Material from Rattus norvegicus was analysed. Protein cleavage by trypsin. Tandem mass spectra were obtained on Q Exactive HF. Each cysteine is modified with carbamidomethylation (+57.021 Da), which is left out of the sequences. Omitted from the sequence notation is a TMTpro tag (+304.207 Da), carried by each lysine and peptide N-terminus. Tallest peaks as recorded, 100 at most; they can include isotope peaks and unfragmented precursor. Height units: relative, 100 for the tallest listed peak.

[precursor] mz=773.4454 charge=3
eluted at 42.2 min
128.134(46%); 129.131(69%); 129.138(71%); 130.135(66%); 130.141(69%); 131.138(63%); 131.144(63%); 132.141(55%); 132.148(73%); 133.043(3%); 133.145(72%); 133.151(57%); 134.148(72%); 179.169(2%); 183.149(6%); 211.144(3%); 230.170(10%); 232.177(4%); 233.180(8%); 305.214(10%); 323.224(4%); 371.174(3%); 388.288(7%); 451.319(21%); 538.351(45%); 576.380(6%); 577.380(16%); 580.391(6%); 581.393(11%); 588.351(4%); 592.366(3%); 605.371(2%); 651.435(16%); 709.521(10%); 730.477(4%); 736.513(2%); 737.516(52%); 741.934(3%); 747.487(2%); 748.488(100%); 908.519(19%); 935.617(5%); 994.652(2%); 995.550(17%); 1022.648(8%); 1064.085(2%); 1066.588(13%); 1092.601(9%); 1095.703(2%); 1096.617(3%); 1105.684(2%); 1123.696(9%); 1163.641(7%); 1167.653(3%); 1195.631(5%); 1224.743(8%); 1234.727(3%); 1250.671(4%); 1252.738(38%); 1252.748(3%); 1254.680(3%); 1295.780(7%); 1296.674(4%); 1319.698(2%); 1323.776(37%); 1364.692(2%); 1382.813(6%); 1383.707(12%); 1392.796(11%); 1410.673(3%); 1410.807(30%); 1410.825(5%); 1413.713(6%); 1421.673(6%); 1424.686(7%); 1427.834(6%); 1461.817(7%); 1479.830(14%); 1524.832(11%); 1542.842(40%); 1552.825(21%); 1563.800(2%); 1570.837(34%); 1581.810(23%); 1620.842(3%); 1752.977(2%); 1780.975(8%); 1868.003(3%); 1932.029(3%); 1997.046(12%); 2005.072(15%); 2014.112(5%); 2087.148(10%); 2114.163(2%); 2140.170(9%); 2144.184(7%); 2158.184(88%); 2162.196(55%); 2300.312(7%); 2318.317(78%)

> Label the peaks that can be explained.
451.319 y1+ +K | 538.351 y2+ +S | 651.435 y3+ +L | 748.488 y4+ +P | 908.519 y5+ +C | 995.550 y6+ +S | 1066.588 y7+ +A | 1195.631 y8+ +E | 1296.674 y9+ +T | 1383.707 y10+ +S | 1581.810 y12+ +PT | 737.516 b1+ +K | 935.617 b3+ +PT | 1022.648 b4+ +S | 1123.696 b5+ +T | 1252.738 b6+ +E | 1323.776 b7+ +A | 1410.807 b8+ +S | 1570.837 b9+ +C | 1780.975 b11+ +PL | 1868.003 b12+ +S | 730.477 y4-H2O+ | 1563.800 y12-H2O+ | 1105.684 b5-H2O+ | 1234.727 b6-H2O+ | 1392.796 b8-H2O+ | 1552.825 b9-H2O+ | 709.521 a1+ | 994.652 a4+ | 1095.703 a5+ | 1224.743 a6+ | 1295.780 a7+ | 1382.813 a8+ | 1542.842 a9+ | 1752.977 a11+ | 2318.317 precursor+ | 183.149 int(PL-CO) | 211.144 int(PL) | 371.174 int(CPL) | 133.043 C(cam) immonium | 305.214 tag ion | 128.134 reporter | 129.131 reporter | 129.138 reporter | 130.135 reporter | 130.141 reporter | 131.138 reporter | 131.144 reporter | 132.141 reporter | 132.148 reporter | 133.145 reporter | 133.151 reporter | 134.148 reporter

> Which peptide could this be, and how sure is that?
- KPTSTEASCPLSK 99%

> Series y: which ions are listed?
y1, y2, y3, y4, y5, y6, y7, y8, y9, y10 and y12.